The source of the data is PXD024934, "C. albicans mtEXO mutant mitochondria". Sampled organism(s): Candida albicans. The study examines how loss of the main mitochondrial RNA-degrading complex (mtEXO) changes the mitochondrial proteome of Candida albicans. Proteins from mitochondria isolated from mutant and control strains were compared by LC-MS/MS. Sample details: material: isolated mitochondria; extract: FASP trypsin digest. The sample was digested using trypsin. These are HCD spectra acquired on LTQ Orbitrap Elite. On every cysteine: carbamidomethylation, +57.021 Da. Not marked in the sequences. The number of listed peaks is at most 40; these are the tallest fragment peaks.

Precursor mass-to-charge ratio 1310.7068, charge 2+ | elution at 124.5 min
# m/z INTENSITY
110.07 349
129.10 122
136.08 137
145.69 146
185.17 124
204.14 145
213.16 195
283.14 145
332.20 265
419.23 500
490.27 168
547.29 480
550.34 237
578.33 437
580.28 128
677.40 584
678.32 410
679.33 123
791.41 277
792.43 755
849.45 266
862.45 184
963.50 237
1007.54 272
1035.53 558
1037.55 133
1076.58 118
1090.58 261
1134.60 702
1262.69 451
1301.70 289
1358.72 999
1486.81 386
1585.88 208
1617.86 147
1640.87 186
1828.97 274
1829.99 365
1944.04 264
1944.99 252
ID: VILDHVDGWVKPGQITALMGASGAGK
Posterior probability: 99%
Modifications: none; Molecular formula: C117H190N32O34S; Monoisotopic mass: 2619.3843 Da; Precursor mass error: +5.6 ppm; Matched intensity: 87%; Cleavages seen: 19 of 25; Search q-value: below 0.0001; Measured neutral mass: 2619.399 Da; Stretches of unproven order: V1-I2, L3-D4, P12-Q14, G23-A24, G25-K26
Annotated peaks: 204.14 -> y2+, 332.20 -> y4+, 419.23 -> y5+, 490.27 -> y6+, 547.29 -> y7+, 678.32 -> y8+, 791.41 -> y9+, 862.45 -> y10+, 963.50 -> y11+, 1076.58 -> y12+, 1358.72 -> y15+, 1486.81 -> y16+, 1585.88 -> y17+, 1828.97 -> y19+, 1090.58 -> y22++, 213.16 -> b2+, 578.33 -> b5+, 677.40 -> b6+, 792.43 -> b7+, 849.45 -> b8+, 1035.53 -> b9+, 1134.60 -> b10+, 1262.69 -> b11+, 1829.99 -> b17+, 129.10 -> y1-H2O+, 1640.87 -> b15-NH3+, 185.17 -> a2+, 1007.54 -> a9+, 1301.70 -> prec-H2O++, 283.14 -> internal-PGQ, 110.07 -> Imm-H